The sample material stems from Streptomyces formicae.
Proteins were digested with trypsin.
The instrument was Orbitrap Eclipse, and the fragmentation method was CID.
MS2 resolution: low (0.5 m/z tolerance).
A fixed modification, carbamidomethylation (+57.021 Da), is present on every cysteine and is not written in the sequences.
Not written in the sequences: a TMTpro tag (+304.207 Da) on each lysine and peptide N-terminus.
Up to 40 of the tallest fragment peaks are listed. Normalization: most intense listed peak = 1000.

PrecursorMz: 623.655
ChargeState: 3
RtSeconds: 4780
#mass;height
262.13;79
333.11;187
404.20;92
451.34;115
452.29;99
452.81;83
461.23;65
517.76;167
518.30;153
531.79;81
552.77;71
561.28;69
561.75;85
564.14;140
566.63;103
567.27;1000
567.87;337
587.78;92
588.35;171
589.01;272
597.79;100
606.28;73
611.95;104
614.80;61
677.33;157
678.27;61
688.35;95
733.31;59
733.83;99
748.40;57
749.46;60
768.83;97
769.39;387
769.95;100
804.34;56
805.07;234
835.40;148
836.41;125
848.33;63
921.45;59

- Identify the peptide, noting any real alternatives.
  #1 EEATWLSACLAASR	99%

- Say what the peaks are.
  262.13 y2+ | 333.11 y3+ | 404.20 y4+ | 461.23 b5++ | 561.75 b7++ | 567.87 y10++ | 587.78 b8-H2O++ | 606.28 a3+ | 677.33 y6+ | 678.27 y6+ 13C | 733.83 b10++ | 748.40 y7+ | 769.39 b11++ | 804.34 b12++ | 835.40 y8+ | 921.45 b5+